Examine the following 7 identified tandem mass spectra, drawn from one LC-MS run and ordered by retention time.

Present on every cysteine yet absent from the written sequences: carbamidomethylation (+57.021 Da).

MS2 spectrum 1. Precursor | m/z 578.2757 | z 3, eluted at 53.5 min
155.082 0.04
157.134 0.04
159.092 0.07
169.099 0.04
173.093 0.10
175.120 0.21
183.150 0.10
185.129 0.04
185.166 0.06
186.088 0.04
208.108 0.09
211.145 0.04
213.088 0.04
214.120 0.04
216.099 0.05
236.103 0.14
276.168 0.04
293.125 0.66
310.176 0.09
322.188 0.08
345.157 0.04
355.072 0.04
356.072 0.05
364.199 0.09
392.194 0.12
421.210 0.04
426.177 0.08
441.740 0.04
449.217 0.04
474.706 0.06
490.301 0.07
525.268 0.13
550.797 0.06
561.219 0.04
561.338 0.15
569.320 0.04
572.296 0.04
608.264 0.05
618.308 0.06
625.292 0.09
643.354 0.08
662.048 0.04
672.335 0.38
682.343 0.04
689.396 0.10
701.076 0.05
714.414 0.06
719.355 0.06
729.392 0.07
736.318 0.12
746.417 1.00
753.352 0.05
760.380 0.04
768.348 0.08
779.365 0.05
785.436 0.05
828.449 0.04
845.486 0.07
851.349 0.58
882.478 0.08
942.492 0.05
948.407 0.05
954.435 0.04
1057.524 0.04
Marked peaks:
ion	m/z
y2	310.18
y4	525.27
y5	672.34
y7	882.48
y7++	441.74
b6	608.26
b7	736.32
b8	851.35
b8++	426.18
b9	948.41
b9++	474.71
y3-NH3	421.21
Suggested sequence: KPGSVDQDPIFSQYK plus an aluminium ion in place of three protons (+23.958 Da), site not determined, 0.90
Observed mass: 1731.805 Da

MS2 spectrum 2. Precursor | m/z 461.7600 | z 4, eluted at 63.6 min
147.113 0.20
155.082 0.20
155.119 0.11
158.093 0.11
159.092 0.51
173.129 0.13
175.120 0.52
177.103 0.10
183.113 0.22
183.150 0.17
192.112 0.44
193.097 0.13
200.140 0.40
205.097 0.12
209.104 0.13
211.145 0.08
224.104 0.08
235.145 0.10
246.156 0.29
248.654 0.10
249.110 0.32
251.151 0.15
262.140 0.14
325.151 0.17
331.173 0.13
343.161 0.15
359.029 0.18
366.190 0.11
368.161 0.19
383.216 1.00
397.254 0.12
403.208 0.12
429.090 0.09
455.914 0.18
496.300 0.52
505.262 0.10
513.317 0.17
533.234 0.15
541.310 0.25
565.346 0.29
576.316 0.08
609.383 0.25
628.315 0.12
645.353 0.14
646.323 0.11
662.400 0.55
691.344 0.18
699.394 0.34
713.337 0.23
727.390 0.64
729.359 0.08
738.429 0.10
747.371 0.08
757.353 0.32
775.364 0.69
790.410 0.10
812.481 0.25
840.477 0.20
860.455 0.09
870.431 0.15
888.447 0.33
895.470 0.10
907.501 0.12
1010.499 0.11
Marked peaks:
ion	m/z
y1	147.11
y3	397.25
y5	565.35
y6	662.40
y9	907.50
b3	331.17
b5	541.31
b6	727.39
b7	840.48
a5	513.32
a6	699.39
a7	812.48
int PGST	343.16
int PPAH	403.21
imm(W)	159.09
Suggested sequence: SSRPLWLPGSTPPAHLK, 0.99
Calculated mass: 1843.0105 Da; Observed mass: 1843.011 Da

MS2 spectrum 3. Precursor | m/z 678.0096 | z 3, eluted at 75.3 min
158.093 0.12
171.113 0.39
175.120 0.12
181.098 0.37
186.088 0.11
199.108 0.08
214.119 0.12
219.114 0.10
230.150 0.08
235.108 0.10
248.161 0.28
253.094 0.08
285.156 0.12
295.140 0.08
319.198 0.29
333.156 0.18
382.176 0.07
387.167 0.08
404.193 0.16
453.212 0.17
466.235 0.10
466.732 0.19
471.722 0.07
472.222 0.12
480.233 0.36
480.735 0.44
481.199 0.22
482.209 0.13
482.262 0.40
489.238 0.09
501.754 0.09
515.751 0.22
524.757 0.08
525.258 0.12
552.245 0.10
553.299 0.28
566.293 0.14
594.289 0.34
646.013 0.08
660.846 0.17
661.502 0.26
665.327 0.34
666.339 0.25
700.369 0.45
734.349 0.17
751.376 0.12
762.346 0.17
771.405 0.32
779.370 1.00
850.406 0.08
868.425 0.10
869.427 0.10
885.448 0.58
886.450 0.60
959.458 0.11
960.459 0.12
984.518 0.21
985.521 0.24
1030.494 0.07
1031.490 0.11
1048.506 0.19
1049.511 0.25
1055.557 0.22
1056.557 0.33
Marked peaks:
ion	m/z
y2	248.16
y3	319.20
y4	482.26
y5	553.30
y6	700.37
y7	771.41
y8	885.45
y9	984.52
y10	1055.56
b5	594.29
b6	665.33
b7	779.37
b9++	489.24
b10	1048.51
b10++	524.76
y2-H2O	230.15
y8-NH3	868.43
b7-NH3	762.35
b9-H2O	959.46
b9-H2O++	480.23
b10-H2O	1030.49
b10-NH3	1031.49
b10-H2O++	515.75
a5	566.29
a7	751.38
int AN-CO	158.09
int AV	171.11
int PT-H2O	181.10
int AN	186.09
int PT	199.11
int VN	214.12
int AF	219.11
int AY	235.11
int DH	253.09
int AVN	285.16
int NAF	333.16
int FAY	382.18
int NAFA	404.19
int AFAY	453.21
y8-NH3 isotope	869.43
y8 isotope	886.45
b9-H2O isotope	960.46
y9 isotope	985.52
b10 isotope	1049.51
Suggested sequence: LDDHLANPTAVNAFAYATK, 0.99
Calculated mass: 2031.0062 Da; Observed mass: 2031.007 Da

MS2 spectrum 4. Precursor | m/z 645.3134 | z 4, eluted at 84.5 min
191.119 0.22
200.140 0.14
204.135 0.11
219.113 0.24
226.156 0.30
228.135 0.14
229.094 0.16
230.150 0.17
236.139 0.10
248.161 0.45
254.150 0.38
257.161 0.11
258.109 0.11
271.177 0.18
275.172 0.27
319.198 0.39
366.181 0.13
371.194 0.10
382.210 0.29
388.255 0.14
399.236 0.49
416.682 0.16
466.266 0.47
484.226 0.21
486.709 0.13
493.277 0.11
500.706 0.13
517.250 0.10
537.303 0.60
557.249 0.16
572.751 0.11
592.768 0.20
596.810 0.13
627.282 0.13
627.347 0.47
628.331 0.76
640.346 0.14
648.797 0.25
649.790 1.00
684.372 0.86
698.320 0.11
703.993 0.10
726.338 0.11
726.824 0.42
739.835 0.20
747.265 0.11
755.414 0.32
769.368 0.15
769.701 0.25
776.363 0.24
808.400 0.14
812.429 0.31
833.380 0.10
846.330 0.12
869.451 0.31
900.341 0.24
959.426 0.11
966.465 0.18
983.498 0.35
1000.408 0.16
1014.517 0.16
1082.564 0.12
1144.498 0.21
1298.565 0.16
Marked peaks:
ion	m/z
y2	248.16
y3	319.20
y4	466.27
y5	537.30
y6	684.37
y7	755.41
y8	869.45
y9	983.50
y10	1082.56
b3	254.15
b4	382.21
b9	1000.41
b9++	500.71
b10++	557.25
b11++	592.77
b12	1298.57
b12++	649.79
b13++	698.32
y2-H2O	230.15
y9-NH3	966.47
b3-H2O	236.14
b8-NH3	846.33
b14-H2O++	739.84
a3	226.16
int AF-CO	191.12
int VQ-CO	200.14
int AF	219.11
int VQ	228.14
int NN	229.09
int FAF	366.18
Suggested sequence: GPVQNLDDHLANPTVNNAFAFATK with an aluminium ion in place of three protons (+23.958 Da); the site is not settled, 0.90
Observed mass: 2577.224 Da

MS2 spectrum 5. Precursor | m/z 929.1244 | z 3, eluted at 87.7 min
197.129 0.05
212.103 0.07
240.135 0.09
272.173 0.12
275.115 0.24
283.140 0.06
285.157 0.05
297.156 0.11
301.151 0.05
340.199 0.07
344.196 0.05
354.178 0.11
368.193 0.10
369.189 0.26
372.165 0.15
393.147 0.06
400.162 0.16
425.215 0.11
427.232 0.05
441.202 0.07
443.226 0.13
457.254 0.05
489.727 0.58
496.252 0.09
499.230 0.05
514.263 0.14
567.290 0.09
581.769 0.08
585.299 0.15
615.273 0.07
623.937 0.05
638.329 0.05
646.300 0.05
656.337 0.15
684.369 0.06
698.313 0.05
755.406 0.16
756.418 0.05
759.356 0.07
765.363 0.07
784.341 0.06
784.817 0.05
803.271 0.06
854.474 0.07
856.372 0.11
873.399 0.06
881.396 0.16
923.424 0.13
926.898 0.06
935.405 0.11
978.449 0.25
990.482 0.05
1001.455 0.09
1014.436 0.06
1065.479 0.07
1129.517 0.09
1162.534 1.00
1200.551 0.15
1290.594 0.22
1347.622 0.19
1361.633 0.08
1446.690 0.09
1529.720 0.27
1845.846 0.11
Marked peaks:
ion	m/z
y7	784.34
y8	881.40
y8++	441.20
y9	978.45
y9++	489.73
y10	1065.48
y11	1162.53
y11++	581.77
y13	1290.59
y14	1361.63
y16	1529.72
y16++	765.36
b4	301.15
b6	443.23
b7	514.26
b8	585.30
b9	656.34
b10	755.41
b11	854.47
b3-H2O	212.10
b4-H2O	283.14
b5-H2O	354.18
b6-H2O	425.22
b7-H2O	496.25
b8-H2O	567.29
b9-H2O	638.33
int PAA	240.14
int AAAA	285.16
int PAAG	297.16
int PAAGA	368.19
int QSWP	499.23
Suggested sequence: ASAAAAAAAVVQSWPAAGAPSPPSGASCFR at M+1, 0.99
Calculated mass: 2783.3449 Da; Observed mass: 2784.351 Da (M+1 peak)

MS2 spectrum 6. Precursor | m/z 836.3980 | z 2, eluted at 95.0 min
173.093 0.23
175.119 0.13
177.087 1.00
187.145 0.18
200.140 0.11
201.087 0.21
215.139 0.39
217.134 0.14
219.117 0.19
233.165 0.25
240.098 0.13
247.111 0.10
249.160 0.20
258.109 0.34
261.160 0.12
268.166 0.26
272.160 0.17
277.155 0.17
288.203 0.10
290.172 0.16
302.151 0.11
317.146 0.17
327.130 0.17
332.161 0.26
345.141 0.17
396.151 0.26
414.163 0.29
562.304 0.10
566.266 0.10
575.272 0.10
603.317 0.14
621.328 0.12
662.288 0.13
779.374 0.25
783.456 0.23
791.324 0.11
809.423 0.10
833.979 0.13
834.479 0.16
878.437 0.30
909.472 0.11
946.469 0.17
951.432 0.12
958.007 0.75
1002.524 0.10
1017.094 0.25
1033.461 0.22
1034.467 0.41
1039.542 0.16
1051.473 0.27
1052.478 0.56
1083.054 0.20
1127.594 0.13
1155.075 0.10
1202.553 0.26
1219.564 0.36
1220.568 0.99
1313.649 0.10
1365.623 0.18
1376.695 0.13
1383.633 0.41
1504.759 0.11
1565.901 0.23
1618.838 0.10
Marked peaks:
ion	m/z
y2	177.09
y3	290.17
y6	621.33
b2	261.16
b5	562.30
b10	1051.47
b12	1219.56
y3-H2O	272.16
y6-H2O	603.32
b10-H2O	1033.46
a2	233.17
int LGP	268.17
int GPF	302.15
int PFS	332.16
Suggested sequence: FLGPFSEGDTPAYLTG, 0.90
Calculated mass: 1670.7828 Da; Observed mass: 1670.781 Da

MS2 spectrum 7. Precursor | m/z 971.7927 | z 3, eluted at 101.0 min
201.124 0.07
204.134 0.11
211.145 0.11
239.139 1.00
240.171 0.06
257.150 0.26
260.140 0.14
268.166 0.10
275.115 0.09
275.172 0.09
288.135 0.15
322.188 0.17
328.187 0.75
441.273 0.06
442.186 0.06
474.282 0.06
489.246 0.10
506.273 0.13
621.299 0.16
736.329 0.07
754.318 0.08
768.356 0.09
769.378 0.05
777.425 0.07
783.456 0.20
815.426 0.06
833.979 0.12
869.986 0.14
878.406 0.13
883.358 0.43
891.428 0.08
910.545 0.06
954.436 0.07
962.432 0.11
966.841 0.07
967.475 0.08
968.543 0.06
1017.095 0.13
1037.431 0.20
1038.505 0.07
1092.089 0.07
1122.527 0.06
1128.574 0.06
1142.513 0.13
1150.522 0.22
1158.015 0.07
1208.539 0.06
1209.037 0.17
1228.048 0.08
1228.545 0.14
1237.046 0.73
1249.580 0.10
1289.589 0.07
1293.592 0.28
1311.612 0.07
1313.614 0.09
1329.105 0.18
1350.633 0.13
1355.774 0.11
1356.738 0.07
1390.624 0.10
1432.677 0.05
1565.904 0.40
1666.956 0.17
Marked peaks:
ion	m/z
y2	322.19
y6	768.36
y7	954.44
y9	1142.51
y10	1289.59
y11	1390.62
b2	201.12
b9	967.48
b10	1038.51
b13	1311.61
b13-H2O	1293.59
Suggested sequence: SLALAHCDVAESGLVTFSTWTETDFR, 0.90
Calculated mass: 2912.3651 Da; Observed mass: 2912.356 Da

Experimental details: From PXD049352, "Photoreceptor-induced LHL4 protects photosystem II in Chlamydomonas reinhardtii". The material is from Chlamydomonas reinhardtii. Proteolysis: trypsin. Instrument used: Orbitrap Exploris 480.